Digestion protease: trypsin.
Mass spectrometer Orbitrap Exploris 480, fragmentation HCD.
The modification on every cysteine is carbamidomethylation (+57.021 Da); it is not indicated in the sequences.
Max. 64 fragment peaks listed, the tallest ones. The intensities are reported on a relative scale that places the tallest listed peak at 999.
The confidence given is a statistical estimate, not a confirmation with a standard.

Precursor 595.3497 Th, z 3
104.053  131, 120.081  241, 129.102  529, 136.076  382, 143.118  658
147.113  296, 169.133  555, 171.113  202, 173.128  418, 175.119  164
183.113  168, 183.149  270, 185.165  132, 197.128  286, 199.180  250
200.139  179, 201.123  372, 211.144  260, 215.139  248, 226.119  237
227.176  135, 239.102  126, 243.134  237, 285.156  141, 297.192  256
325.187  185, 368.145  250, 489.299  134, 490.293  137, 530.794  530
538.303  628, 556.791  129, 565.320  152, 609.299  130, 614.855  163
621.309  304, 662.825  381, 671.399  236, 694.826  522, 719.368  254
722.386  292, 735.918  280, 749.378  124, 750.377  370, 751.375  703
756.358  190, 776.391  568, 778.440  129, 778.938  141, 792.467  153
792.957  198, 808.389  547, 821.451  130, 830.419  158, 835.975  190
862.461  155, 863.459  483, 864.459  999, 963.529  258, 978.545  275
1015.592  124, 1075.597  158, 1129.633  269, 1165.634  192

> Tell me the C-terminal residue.
Residue: lysine (K).

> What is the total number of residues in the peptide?
A total of 16 residues.

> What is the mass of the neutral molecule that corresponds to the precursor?
The expression (m/z − 1.00728) × 3 evaluates to 1783.027 Da.

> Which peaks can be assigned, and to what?
m/z 129.102: y1-H2O
m/z 147.113: y1
m/z 173.128: a2
m/z 183.113: b2-H2O
m/z 201.123: b2
m/z 565.320: y10²⁺
m/z 614.855: y11²⁺
m/z 671.399: y12²⁺
m/z 735.918: y13²⁺
m/z 792.467: y14²⁺
m/z 835.975: y15²⁺
m/z 1015.592: y9
m/z 1129.633: y10

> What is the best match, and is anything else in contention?
LSIELVNSNAQNLLKK (almost certain, 99%)